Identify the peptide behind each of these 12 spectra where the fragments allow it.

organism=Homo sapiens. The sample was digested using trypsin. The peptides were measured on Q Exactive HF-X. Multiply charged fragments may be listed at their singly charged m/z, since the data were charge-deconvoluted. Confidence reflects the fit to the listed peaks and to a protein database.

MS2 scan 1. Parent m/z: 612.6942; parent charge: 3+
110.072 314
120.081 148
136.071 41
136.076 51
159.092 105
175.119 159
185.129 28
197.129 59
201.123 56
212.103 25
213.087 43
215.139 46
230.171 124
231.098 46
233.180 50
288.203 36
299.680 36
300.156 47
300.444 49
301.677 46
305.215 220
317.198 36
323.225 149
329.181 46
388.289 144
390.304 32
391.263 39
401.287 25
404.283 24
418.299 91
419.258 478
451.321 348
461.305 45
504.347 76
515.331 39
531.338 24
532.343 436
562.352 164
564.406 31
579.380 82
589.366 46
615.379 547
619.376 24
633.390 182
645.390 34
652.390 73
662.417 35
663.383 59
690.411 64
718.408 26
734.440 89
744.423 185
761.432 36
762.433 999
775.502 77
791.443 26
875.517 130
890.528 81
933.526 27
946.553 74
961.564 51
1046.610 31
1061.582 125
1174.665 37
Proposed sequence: [TMTpro]-NITEIADLT[Dehydrated]QK[TMTpro]
Assignment confidence: strong, 90%
Formula: C69[13C]14H140N16[15N]4O25
Precursor mass error: -2.3 ppm
Bonds covered: 10 of 10
Protein match: Troponin I, cardiac muscle (TNNI3, P19429)
Position in protein: 121-131
Fragment matches:
185.129  int(IA)
197.129  int(LT[Dehydrated])
212.103  int(T[Dehydrated]Q)
213.087  int(TE-18)
215.139  int(IT)
231.098  int(TE)
300.156  int(IAD)
305.215  intact tag
391.263  a1
419.258  b1
451.321  y1
504.347  a2
532.343  b2
562.352  y2-17
579.380  y2
615.379  b3-18
633.390  b3
645.390  y3-17
662.417  y3
734.440  a4
744.423  b4-18
762.433  b4
775.502  y4
875.517  b5
890.528  y5
946.553  b6
961.564  y6
1061.582  b7
1174.665  b8

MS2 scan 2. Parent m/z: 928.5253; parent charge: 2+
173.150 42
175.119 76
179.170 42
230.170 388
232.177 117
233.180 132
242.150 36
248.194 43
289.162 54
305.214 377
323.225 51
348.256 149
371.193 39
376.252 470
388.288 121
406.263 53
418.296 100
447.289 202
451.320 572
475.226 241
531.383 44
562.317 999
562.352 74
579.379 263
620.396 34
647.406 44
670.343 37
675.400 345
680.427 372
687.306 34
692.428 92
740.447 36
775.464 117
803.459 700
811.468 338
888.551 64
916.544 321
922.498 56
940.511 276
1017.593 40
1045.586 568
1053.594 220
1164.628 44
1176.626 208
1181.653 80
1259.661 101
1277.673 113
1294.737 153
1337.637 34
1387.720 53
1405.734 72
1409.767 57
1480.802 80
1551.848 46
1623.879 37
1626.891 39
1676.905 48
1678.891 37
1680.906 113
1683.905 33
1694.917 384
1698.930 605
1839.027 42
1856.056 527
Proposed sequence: [TMTpro]-AADLQLEMTQK[TMTpro]
Assignment confidence: very strong, 99%
Formula: C68[13C]14H140N16[15N]4O25S
Precursor mass error: -0.5 ppm
Bonds covered: 10 of 10
Protein match: Branched-chain-amino-acid aminotransferase, mitochondrial (BCAT2, O15382)
Position in protein: 34-44
Fragment matches:
242.150  int(LQ)
305.214  intact tag
348.256  a1
371.193  int(QLE)
376.252  b1
447.289  b2
451.320  y1
475.226  int(LEMT)
562.317  b3
562.352  y2-17
579.379  y2
647.406  a4
675.400  b4
680.427  y3
775.464  a5
803.459  b5
811.468  y4
888.551  a6
916.544  b6
922.498  y5-18
940.511  y5
1017.593  a7
1045.586  b7
1053.594  y6
1164.628  y7-17
1176.626  b8
1181.653  y7
1259.661  b9-18
1277.673  b9
1294.737  y8
1387.720  b10-18
1405.734  b10
1409.767  y9
1480.802  y10
1856.056  parent

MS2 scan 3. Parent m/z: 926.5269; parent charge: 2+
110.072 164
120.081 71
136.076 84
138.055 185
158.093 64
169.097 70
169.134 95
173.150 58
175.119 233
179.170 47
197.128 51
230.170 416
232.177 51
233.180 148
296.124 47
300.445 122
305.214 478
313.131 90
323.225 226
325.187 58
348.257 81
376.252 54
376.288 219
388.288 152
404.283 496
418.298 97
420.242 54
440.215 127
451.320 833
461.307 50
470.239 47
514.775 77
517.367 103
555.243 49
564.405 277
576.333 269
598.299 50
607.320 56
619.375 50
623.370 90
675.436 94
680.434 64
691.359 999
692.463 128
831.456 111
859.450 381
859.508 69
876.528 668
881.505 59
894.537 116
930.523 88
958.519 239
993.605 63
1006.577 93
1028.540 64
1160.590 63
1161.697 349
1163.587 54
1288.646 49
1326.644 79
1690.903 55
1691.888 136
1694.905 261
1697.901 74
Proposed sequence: [TMTpro]-VGDDPAVW[Oxidation]QLK[TMTpro]
Assignment confidence: strong, 90%
Formula: C72[13C]14H136N16[15N]4O24
Precursor mass error: +0.3 ppm
Bonds covered: 9 of 10
Protein match: Talin-1 (TLN1, Q9Y490)
Position in protein: 2105-2115
Fragment matches:
169.097  int(PA)
305.214  intact tag
376.288  a1
404.283  b1
451.320  y1
461.307  b2
470.239  int(PAVW[Oxidation])
564.405  y2
576.333  b3
598.299  int(PAVW[Oxidation]Q)
675.436  y3-17
691.359  b4
692.463  y3
831.456  a6
859.450  b6
876.528  y4-18
894.537  y4
930.523  a7
958.519  b7
993.605  y5
1160.590  b8
1161.697  y7
1288.646  b9

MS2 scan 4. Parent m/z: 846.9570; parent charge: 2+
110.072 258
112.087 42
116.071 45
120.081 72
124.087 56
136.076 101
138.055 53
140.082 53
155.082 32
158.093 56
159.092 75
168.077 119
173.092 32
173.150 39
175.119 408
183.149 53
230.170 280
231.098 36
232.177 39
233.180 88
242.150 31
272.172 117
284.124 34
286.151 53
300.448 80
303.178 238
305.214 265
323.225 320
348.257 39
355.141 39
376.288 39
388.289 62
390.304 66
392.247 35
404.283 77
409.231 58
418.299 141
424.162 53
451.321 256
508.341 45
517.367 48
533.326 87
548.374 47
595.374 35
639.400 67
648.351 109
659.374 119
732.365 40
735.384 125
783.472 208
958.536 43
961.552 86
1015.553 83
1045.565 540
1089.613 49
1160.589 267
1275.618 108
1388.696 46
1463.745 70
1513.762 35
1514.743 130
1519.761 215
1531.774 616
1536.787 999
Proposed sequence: [TMTpro]-LN[Deamidated]DSILQATEQR
Assignment confidence: very strong, 99%
Formula: C65[13C]7H122N18[15N]2O26
Precursor mass error: -1.2 ppm
Bonds covered: 8 of 11
Protein match: Desmoplakin (DSP, P15924)
Position in protein: 1256-1267
Fragment matches:
112.087  imm R-17
158.093  y1-17
175.119  y1
286.151  y2-17
303.178  y2
305.214  intact tag
390.304  a1
418.299  b1
533.326  b2
648.351  b3
732.365  y6
735.384  b4
958.536  y8
961.552  b6
1045.565  y9
1089.613  b7
1160.589  y10
1275.618  y11

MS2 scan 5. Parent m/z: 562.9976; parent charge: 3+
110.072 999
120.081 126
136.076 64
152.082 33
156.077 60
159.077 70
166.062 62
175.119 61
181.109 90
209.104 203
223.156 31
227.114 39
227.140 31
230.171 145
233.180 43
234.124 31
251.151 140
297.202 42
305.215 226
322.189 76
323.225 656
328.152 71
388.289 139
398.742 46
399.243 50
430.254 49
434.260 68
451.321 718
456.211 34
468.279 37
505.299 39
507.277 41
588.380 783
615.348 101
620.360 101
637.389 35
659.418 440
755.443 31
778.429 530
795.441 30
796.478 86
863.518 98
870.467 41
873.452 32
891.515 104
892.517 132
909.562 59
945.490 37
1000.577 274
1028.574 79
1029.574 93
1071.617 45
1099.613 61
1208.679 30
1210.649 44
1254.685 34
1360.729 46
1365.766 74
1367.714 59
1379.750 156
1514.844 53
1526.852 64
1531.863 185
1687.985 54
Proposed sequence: [TMTpro]-SALSDLHAHK[TMTpro]
Assignment confidence: very strong, 98%
Formula: C62[13C]14H125N17[15N]4O21
Precursor mass error: -0.0 ppm
Bonds covered: 5 of 9
Protein match: Hemoglobin subunit alpha (HBA1, P69905)
Position in protein: 82-91
Peptide ends: one end was not made by the enzyme
Fragment matches:
110.072  imm H
181.109  int(HA-28)
209.104  int(HA)
223.156  int(LH-28)
251.151  int(LH)
305.215  intact tag
322.189  int(LHA)
398.742  y4^2+
451.321  y1
588.380  y2
659.418  y3
778.429  b5
796.478  y4
863.518  a6
891.515  b6
909.562  y5
1000.577  a7
1028.574  b7
1029.574  b7 isotope
1071.617  a8
1099.613  b8

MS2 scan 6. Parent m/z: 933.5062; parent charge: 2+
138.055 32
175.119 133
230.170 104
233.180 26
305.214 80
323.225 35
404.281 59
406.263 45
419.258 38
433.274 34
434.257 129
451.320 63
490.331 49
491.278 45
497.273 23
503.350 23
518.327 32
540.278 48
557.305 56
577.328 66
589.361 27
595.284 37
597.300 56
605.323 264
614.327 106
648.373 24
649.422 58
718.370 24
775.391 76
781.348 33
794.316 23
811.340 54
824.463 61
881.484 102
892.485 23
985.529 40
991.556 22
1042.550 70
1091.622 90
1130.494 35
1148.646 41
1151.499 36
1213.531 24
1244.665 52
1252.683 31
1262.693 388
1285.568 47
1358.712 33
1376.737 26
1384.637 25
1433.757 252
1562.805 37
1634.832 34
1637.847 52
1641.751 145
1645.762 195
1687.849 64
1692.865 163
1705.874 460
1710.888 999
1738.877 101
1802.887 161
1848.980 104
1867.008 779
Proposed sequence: [TMTpro]-EGNP[Oxidation]GPLGPIGP[Oxidation]P[Oxidation]GVR
Assignment confidence: moderate, 75%
Next best: other (very weak, 25%)
Fragment matches:
175.119  y1
305.214  intact tag
406.263  a1
434.257  b1
491.278  b2
540.278  y5-17
557.305  y5
577.328  a3
597.300  y6-17
605.323  b3
614.327  y6
718.370  b4
775.391  b5
824.463  y8
881.484  y9
985.529  b7
1042.550  b8
1091.622  y11
1148.646  y12
1244.665  y13-17
1252.683  b10
1358.712  y14-17

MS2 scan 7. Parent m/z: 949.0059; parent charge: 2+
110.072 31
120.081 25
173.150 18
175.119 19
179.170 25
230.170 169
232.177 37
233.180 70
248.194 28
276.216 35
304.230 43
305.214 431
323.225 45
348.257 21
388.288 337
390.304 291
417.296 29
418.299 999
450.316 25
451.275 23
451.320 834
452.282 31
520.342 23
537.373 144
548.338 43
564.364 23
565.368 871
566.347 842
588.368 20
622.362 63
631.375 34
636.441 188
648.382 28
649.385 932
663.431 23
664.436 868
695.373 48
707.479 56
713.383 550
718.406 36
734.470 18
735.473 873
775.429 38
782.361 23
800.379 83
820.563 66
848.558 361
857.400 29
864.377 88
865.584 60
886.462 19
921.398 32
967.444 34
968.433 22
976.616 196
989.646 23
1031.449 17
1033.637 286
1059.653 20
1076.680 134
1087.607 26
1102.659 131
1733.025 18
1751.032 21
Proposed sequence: [TMTpro]-LFVALQGC[Trioxidation]M[Oxidation]DK[TMTpro]
Assignment confidence: strong, 90%
Formula: C70[13C]14H139N15[15N]4O25S2
Precursor mass error: -0.5 ppm
Bonds covered: 10 of 10
Protein match: Very long-chain specific acyl-CoA dehydrogenase, mitochondrial (ACADVL, P49748)
Position in protein: 470-480
Fragment matches:
120.081  imm F
305.214  intact tag
390.304  a1
418.299  b1
451.320  y1
537.373  a2
548.338  y2-18
565.368  b2
566.347  y2
636.441  a3
649.385  y3-64
664.436  b3
695.373  y3-18
707.479  a4
713.383  y3
735.473  b4
800.379  y4-64
820.563  a5
848.558  b5
857.400  y5-64
864.377  y4
921.398  y5
976.616  b6
1031.449  y6-18
1033.637  b7

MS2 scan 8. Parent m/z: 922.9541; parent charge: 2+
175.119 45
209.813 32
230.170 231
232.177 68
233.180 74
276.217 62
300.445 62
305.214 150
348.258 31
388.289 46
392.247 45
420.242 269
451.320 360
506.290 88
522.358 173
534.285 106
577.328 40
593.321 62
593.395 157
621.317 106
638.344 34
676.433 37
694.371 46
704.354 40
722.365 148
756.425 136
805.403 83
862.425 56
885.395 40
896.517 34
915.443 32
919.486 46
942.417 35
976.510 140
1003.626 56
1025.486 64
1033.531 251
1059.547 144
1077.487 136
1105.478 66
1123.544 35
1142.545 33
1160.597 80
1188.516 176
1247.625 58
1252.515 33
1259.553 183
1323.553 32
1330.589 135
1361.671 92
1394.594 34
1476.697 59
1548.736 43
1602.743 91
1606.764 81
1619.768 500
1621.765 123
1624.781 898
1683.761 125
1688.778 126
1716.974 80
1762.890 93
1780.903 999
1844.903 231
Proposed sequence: [TMTpro]-DNSTM[Oxidation]GYM[Dioxidation]AAK[TMTpro]
Assignment confidence: strong, 90%
Formula: C64[13C]14H127N15[15N]4O27S2
Precursor mass error: -0.3 ppm
Bonds covered: 10 of 10
Protein match: Heat shock protein HSP 90-alpha (HSP90AA1, P07900)
Position in protein: 621-631
Fragment matches:
305.214  intact tag
392.247  a1
420.242  b1
451.320  y1
506.290  a2
522.358  y2
534.285  b2
593.321  a3
593.395  y3
621.317  b3
694.371  a4
704.354  b4-18
722.365  b4
756.425  y4
805.403  b5-64
862.425  b6-64
919.486  y5
976.510  y6
1025.486  b7-64
1059.547  y7-64
1123.544  y7
1160.597  y8-64
1188.516  b8-64
1247.625  y9-64
1252.515  b8
1259.553  b9-64
1323.553  b9
1330.589  b10-64
1361.671  y10-64
1394.594  b10
1844.903  parent

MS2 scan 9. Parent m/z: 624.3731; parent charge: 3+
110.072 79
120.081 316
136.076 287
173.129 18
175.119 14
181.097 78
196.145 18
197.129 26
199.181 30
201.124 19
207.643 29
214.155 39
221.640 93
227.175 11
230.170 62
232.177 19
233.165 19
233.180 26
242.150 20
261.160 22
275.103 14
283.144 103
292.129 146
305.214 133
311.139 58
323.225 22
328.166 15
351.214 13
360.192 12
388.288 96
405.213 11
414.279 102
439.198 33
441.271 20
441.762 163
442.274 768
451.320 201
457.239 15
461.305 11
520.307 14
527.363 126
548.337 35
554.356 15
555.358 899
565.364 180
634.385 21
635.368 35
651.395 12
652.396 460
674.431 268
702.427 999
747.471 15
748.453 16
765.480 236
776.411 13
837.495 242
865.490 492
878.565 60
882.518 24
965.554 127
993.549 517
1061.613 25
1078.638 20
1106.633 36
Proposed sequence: [TMTpro]-HIFYQILSNK[TMTpro]
Assignment confidence: very strong, 99%
Formula: C76[13C]14H141N17[15N]4O21
Precursor mass error: +0.7 ppm
Bonds covered: 9 of 9
Peptide ends: one end was not made by the enzyme
Fragment matches:
110.072  imm H
120.081  imm F
136.076  imm Y
173.129  int(LS-28)
199.181  int(IL-28)
201.124  int(LS)
214.155  int(QI-28)
221.640  b1^2+
227.175  int(IL)
233.165  int(IF-28)
242.150  int(QI)
261.160  int(IF)
283.144  int(FY-28)
292.129  int(YQ)
305.214  intact tag
311.139  int(FY)
405.213  int(YQI)
414.279  a1
439.198  int(FYQ)
442.274  b1
451.320  y1
527.363  a2
548.337  y2-17
555.358  b2
565.364  y2
634.385  y3-18
635.368  y3-17
652.396  y3
674.431  a3
702.427  b3
747.471  y4-18
748.453  y4-17
765.480  y4
837.495  a4
865.490  b4
878.565  y5
965.554  a5
993.549  b5
1078.638  a6
1106.633  b6

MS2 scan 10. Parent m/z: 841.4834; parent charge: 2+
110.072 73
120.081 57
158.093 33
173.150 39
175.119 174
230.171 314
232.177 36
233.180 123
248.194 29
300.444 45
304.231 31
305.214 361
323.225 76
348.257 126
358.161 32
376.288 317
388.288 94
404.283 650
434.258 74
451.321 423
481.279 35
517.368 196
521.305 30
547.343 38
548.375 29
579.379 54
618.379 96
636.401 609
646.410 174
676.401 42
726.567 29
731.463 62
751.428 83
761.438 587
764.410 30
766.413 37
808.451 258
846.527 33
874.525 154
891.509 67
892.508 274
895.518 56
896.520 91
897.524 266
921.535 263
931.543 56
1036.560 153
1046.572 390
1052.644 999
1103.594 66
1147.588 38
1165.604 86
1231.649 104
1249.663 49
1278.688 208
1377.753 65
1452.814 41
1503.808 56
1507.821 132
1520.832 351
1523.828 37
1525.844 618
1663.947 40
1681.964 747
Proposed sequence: [TMTpro]-VLEDLGDGQK[TMTpro]
Assignment confidence: very strong, 99%
Formula: C61[13C]14H126N14[15N]4O24
Precursor mass error: -1.2 ppm
Bonds covered: 9 of 9
Protein match: Plastin-3 (PLS3, P13797)
Position in protein: 509-518
Peptide ends: one end was not made by the enzyme
Fragment matches:
305.214  intact tag
358.161  int(LED)
376.288  a1
404.283  b1
451.321  y1
517.368  b2
579.379  y2
636.401  y3
646.410  b3
751.428  y4
761.438  b4
808.451  y5
846.527  a5
874.525  b5
921.535  y6
931.543  b6
1036.560  y7
1046.572  b7
1103.594  b8
1147.588  y8-18
1165.604  y8
1231.649  b9
1278.688  y9
1681.964  parent

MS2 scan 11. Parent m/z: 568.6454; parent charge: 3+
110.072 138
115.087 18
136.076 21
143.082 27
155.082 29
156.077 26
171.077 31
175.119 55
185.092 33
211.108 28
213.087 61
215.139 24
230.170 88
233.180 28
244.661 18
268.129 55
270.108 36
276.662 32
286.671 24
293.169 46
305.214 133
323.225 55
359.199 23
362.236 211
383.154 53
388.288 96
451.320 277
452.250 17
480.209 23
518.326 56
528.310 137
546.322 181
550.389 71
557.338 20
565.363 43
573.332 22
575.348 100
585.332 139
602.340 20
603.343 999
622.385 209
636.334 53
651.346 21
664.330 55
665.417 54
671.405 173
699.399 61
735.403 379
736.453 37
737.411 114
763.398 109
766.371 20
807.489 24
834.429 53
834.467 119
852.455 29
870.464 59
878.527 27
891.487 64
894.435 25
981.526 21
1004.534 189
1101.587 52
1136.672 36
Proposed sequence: [TMTpro]-GPSGPP[Oxidation]GPDGNK[TMTpro]
Assignment confidence: moderate, 75%
Next best: other (very weak, 25%)
Fragment matches:
143.082  int(P[Oxidation]G-28)
155.082  int(GP)
171.077  int(P[Oxidation]G)
185.092  int(PS)
211.108  int(PP[Oxidation])
213.087  int(PD)
268.129  int(GPP[Oxidation])
270.108  int(GPD)
305.214  intact tag
362.236  b1
383.154  int(P[Oxidation]GPD)
451.320  y1
480.209  int(PP[Oxidation]GPD)
518.326  a3
528.310  b3-18
546.322  b3
565.363  y2
575.348  a4
585.332  b4-18
603.343  b4
622.385  y3
737.411  y4
834.467  y5
852.455  b7-18
870.464  b7
891.487  y6
1004.534  y7
1101.587  y8

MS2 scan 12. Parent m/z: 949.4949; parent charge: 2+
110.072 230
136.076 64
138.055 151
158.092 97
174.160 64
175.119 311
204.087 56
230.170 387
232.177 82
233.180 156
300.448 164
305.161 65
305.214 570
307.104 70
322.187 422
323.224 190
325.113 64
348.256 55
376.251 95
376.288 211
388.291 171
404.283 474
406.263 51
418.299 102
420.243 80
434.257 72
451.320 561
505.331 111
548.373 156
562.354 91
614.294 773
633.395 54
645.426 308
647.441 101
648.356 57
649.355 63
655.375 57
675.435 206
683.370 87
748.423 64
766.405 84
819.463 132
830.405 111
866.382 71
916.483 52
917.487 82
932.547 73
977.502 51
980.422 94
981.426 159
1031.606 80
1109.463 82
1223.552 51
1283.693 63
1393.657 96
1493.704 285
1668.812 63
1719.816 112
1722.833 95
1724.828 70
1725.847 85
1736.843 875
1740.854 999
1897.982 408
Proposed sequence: [TMTpro]-VTGLIENHDYEFR at M+1
Assignment confidence: very strong, 99%
Formula: C79[13C]7H130N20[15N]2O26
Bonds covered: 10 of 12
Protein match: Titin (TTN, Q8WZ42)
Position in protein: 23725-23737
Fragment matches:
110.072  imm H
136.076  imm Y
158.092  y1-17
175.119  y1
305.161  y2-17
305.214  intact tag
322.187  y2
376.288  a1
404.283  b1
505.331  b2
562.354  b3
614.294  y4
647.441  a4
675.435  b4
866.382  y6
980.422  y7
981.426  y7 isotope
1031.606  b7
1109.463  y8
1283.693  b9
1493.704  y12